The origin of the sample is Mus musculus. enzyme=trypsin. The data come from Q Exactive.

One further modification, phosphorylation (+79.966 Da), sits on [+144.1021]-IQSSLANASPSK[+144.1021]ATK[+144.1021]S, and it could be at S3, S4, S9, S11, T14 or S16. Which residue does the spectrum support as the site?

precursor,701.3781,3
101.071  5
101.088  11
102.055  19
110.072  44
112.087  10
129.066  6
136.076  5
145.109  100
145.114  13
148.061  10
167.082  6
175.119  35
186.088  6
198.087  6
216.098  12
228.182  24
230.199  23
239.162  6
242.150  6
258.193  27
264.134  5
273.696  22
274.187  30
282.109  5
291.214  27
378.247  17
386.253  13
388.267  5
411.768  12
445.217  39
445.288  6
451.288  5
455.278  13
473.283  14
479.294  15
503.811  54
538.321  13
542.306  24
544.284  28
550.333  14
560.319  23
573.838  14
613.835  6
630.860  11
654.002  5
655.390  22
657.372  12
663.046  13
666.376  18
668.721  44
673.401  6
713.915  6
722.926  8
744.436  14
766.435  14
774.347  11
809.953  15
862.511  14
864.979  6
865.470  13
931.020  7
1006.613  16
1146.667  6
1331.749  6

A modification at S9 accounts for y7^2+ at 503.811 and y7 at 1006.613, whereas one at S11 does not. b4 at 560.319, b5 at 673.401 and b6 at 744.436 can be explained by S9 but not by S4. The observation of y3 at 479.294, y7^2+ at 503.811 and y7 at 1006.613 is consistent with S9 and inconsistent with T14. Answer: S9 ([+144.1021]-IQSSLANAS[+79.9663]PSK[+144.1021]ATK[+144.1021]S).

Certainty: near certain
Fragment matches: 101.071 (Imm-Q), 145.109 (intact tag), 186.088 (int AN), 198.087 (int QS-H2O), 216.098 (int QS), 230.199 (a1), 258.193 (b1), 378.247 (y2), 386.253 (b2), 411.768 (y5^2+), 445.288 (a3), 473.283 (b3), 479.294 (y3), 503.811 (y7^2+), 538.321 (y8-H3PO4^2+), 542.306 (b4-H2O), 550.333 (y4), 560.319 (b4), 573.838 (y9-H3PO4^2+), 630.860 (y10-H3PO4^2+), 655.390 (b5-H2O), 666.376 (y11-H3PO4^2+), 668.721 (precursor-H3PO4^3+), 673.401 (b5), 722.926 (y12-H3PO4^2+), 744.436 (b6), 766.435 (y13-H3PO4^2+), 809.953 (y14-H3PO4^2+), 1006.613 (y7), 1146.667 (y9-H3PO4), 1331.749 (y11-H3PO4)